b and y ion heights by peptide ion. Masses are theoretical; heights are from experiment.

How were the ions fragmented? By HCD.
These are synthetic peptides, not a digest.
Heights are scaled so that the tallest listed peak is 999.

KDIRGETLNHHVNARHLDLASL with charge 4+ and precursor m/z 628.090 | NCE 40
m=110.071 h=999 = immonium H
m=132.102 h=504 = y1
m=219.134 h=445 = y2
m=244.129 h=34 = b2
m=457.259 h=23 = b8++
m=513.314 h=23 = b4
m=514.280 h=23 = b9++
m=581.312 h=27 = b15+++
m=582.810 h=132 = b10++
m=626.998 h=19 = b16+++
m=651.339 h=89 = b11++
m=664.693 h=36 = b17+++
m=699.378 h=45 = b6
m=700.873 h=31 = b12++
m=703.035 h=424 = b18+++
m=740.730 h=35 = b19+++
m=741.900 h=19 = y13++
m=764.409 h=21 = b20+++
m=871.464 h=35 = b15++
m=913.510 h=44 = b8
m=1027.553 h=170 = b9
m=1054.049 h=28 = b18++
m=1164.612 h=107 = b10

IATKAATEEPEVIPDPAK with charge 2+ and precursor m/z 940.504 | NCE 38
m=147.113 h=140 = y1
m=185.128 h=155 = b2
m=218.150 h=94 = y2
m=286.176 h=56 = b3
m=315.203 h=999 = y3
m=414.271 h=36 = b4
m=430.230 h=79 = y4
m=485.308 h=143 = b5
m=527.282 h=719 = y5
m=556.345 h=76 = b6
m=640.366 h=133 = y6
m=657.393 h=24 = b7
m=739.435 h=38 = y7
m=786.436 h=21 = b8
m=915.478 h=49 = b9
m=965.530 h=160 = y9
m=1094.573 h=30 = y10
m=1141.573 h=22 = b11
m=1223.615 h=36 = y11
m=1240.642 h=11 = b12
m=1324.663 h=51 = y12
m=1395.700 h=46 = y13
m=1466.737 h=39 = y14

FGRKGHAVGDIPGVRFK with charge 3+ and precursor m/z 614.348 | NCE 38
m=147.113 h=474 = y1
m=275.179 h=53 = y4++
m=342.190 h=207 = b6++
m=352.216 h=217 = y6++
m=377.709 h=508 = b7++
m=427.243 h=193 = b8++
m=455.754 h=53 = b9++
m=513.267 h=411 = b10++
m=546.315 h=72 = b5
m=606.372 h=169 = y5
m=683.374 h=162 = b6
m=703.425 h=999 = y6
m=816.509 h=263 = y7
m=931.536 h=57 = y8
m=988.557 h=203 = y9
m=1025.528 h=197 = b10

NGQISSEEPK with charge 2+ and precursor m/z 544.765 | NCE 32
m=147.113 h=80 = y1
m=172.072 h=160 = b2
m=244.166 h=547 = y2
m=300.130 h=494 = b3
m=373.208 h=43 = y3
m=395.203 h=17 = y7++
m=413.214 h=69 = b4
m=502.251 h=54 = y4
m=589.283 h=231 = y5
m=676.315 h=999 = y6
m=789.399 h=677 = y7
m=917.457 h=74 = y8
m=974.479 h=57 = y9

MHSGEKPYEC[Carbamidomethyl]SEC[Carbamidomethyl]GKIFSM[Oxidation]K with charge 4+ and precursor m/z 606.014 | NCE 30
m=147.113 h=173 = y1
m=269.107 h=891 = b2
m=294.148 h=37 = y2
m=356.139 h=68 = b3
m=381.180 h=81 = y3
m=493.744 h=49 = y8++
m=528.249 h=195 = y4
m=584.586 h=169 = y14+++
m=627.284 h=53 = y15+++
m=641.333 h=128 = y5
m=653.763 h=52 = b11++
m=670.298 h=99 = b6
m=670.299 h=99 = y16+++
m=681.796 h=65 = y11++
m=689.306 h=147 = y17+++
m=718.316 h=999 = y18+++
m=746.317 h=104 = y12++
m=764.003 h=159 = y19+++
m=876.375 h=206 = y14++

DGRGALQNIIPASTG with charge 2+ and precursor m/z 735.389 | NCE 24
m=177.087 h=24 = y2
m=264.119 h=55 = y3
m=329.157 h=3 = b3
m=335.156 h=7 = y4
m=349.683 h=2 = b7++
m=406.704 h=37 = b8++
m=432.209 h=999 = y5
m=457.215 h=8 = b5
m=463.246 h=121 = b9++
m=519.788 h=66 = b10++
m=545.293 h=92 = y6
m=568.315 h=19 = b11++
m=570.299 h=14 = b6
m=603.833 h=20 = b12++
m=647.349 h=21 = b13++
m=697.873 h=6 = b14++
m=698.358 h=27 = b7
m=772.420 h=4 = y8
m=812.401 h=35 = b8
m=900.479 h=4 = y9
m=925.485 h=129 = b9
m=1038.569 h=930 = b10
m=1206.659 h=40 = b12
m=1293.691 h=15 = b13

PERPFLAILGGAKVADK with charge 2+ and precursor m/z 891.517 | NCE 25
m=147.113 h=45 = y1
m=262.140 h=30 = y2
m=333.177 h=80 = y3
m=383.204 h=128 = b3
m=432.245 h=94 = y4
m=560.340 h=43 = y5
m=611.851 h=16 = b12++
m=675.898 h=125 = b13++
m=688.399 h=18 = y7
m=725.432 h=381 = b14++
m=740.409 h=33 = b6
m=745.420 h=60 = y8
m=760.951 h=254 = b15++
m=778.470 h=112 = y15++
m=811.446 h=27 = b7
m=818.464 h=999 = b16++
m=842.991 h=28 = y16++
m=858.504 h=65 = y9
m=924.530 h=82 = b8
m=971.588 h=23 = y10
m=1037.614 h=86 = b9
m=1151.657 h=26 = b11
m=1222.694 h=79 = b12
m=1350.789 h=100 = b13
m=1399.831 h=83 = y14
m=1449.858 h=39 = b14

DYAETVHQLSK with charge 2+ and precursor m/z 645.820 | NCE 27
m=147.113 h=296 = y1
m=234.145 h=320 = y2
m=279.098 h=850 = b2
m=347.229 h=158 = y3
m=350.135 h=444 = b3
m=471.256 h=112 = y8++
m=479.177 h=152 = b4
m=506.775 h=999 = y9++
m=580.225 h=98 = b5
m=588.306 h=395 = y10++
m=612.346 h=419 = y5
m=711.415 h=278 = y6
m=812.462 h=720 = y7
m=816.352 h=108 = b7
m=941.505 h=506 = y8
m=944.411 h=108 = b8
m=1012.542 h=632 = y9
m=1057.495 h=273 = b9
m=1144.527 h=134 = b10

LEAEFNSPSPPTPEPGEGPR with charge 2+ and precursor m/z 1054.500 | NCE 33
m=175.119 h=45 = y1
m=243.134 h=305 = b2
m=272.172 h=65 = y2
m=314.171 h=235 = b3
m=329.193 h=399 = y3
m=443.214 h=186 = b4
m=458.236 h=20 = y4
m=515.257 h=36 = y5
m=518.757 h=19 = y10++
m=567.283 h=549 = y11++
m=590.282 h=62 = b5
m=612.310 h=773 = y6
m=702.841 h=25 = y14++
m=704.325 h=38 = b6
m=741.353 h=30 = y7
m=791.357 h=90 = b7
m=838.405 h=610 = y8
m=888.410 h=19 = b8
m=939.453 h=70 = y9
m=975.442 h=33 = b9
m=1036.506 h=225 = y10
m=1133.559 h=893 = y11
m=1220.591 h=142 = y12
m=1317.643 h=999 = y13
m=1404.675 h=258 = y14
m=1518.718 h=159 = y15
m=1665.787 h=48 = y16

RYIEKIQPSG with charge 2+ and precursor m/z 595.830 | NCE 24
m=163.071 h=37 = y2
m=260.124 h=999 = y3
m=320.172 h=11 = b2
m=388.183 h=99 = y4
m=402.242 h=8 = b6++
m=433.256 h=29 = b3
m=466.272 h=101 = b7++
m=514.798 h=113 = b8++
m=558.314 h=181 = b9++
m=562.298 h=83 = b4
m=629.362 h=30 = y6
m=690.393 h=62 = b5
m=803.477 h=134 = b6
m=931.536 h=651 = b7
m=1034.552 h=12 = y9

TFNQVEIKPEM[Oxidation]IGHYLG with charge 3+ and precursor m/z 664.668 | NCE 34
m=189.123 h=356 = y2
m=249.123 h=999 = b2
m=363.166 h=286 = b3
m=489.246 h=279 = y4
m=491.225 h=194 = b4
m=516.745 h=131 = y9++
m=546.267 h=146 = y5
m=580.792 h=248 = y10++
m=593.809 h=144 = b10++
m=637.334 h=111 = y11++
m=751.390 h=346 = y13++
m=806.387 h=133 = y7
m=872.440 h=140 = y15++
m=1032.482 h=923 = y9
m=1160.577 h=180 = y10
m=1273.661 h=139 = y11